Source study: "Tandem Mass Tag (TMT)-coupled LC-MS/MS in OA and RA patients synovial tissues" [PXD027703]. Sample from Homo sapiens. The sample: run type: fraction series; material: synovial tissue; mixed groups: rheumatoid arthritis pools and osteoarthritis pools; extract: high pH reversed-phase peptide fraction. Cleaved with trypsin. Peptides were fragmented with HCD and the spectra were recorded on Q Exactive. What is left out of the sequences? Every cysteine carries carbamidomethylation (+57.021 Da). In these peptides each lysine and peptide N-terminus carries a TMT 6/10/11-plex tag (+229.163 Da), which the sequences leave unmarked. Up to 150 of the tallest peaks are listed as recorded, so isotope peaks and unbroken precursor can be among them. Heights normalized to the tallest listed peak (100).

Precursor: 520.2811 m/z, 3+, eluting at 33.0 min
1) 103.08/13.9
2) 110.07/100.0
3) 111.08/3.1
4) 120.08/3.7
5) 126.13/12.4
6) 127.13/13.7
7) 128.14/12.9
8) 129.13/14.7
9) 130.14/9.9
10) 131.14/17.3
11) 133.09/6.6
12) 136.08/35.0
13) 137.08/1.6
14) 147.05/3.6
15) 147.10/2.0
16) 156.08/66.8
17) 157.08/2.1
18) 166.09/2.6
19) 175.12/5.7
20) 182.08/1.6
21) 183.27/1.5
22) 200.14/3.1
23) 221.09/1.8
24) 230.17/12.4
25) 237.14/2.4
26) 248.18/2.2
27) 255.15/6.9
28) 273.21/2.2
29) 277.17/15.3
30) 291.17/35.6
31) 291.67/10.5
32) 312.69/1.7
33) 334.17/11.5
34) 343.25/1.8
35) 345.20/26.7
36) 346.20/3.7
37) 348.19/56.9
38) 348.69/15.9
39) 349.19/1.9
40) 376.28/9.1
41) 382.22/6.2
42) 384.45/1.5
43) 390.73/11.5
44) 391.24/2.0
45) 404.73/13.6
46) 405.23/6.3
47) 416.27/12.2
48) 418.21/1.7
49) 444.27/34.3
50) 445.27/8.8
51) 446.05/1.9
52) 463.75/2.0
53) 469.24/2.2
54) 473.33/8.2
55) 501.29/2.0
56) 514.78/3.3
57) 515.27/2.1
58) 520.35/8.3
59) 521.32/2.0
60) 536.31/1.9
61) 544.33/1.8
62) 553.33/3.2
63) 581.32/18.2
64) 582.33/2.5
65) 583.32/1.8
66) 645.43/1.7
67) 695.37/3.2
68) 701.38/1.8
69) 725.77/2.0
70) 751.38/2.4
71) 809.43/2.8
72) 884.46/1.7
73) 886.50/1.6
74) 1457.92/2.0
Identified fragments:
* 156.08 = y1 +H
* 255.15 = y2 +V
* 418.21 = y3 +Y
* 751.38 = y6 +YGL
* 345.20 = b1 +D
* 444.27 = b2 +V
* 581.32 = b3 +H
* 291.17 = b3(2+)
* 695.37 = b4 +N
* 348.19 = b4(2+)
* 404.73 = b5(2+) +I
* 514.78 = b7(2+) +YG
* 237.14 = y2-18
* 416.27 = a2
* 553.33 = a3
* 221.09 = internal YG
* 334.17 = internal IYG
* 110.07 = imm. H
* 136.08 = imm. Y
* 230.17 = whole tag
* 126.13 = reporter ion
* 127.13 = reporter ion
* 128.14 = reporter ion
* 129.13 = reporter ion
* 130.14 = reporter ion
* 131.14 = reporter ion
* 111.08 = imm. H 13C
* 137.08 = imm. Y 13C
* 157.08 = y1 13C
* 291.67 = b3(2+) 13C
* 346.20 = b1 13C
* 348.69 = b4(2+) 13C
* 405.23 = b5(2+) 13C
* 445.27 = b2 13C
* 582.33 = b3 13C
* 583.32 = b3 13C2
Best match: DVHNIYGLYVH [high]
PTMs: only the fixed ones | Molecular formula: C70[13C]4H108N17[15N]O19 | Bonds covered: 9 of 10 | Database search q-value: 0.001 | From protein: Neutral alpha-glucosidase AB (GANAB, Q14697)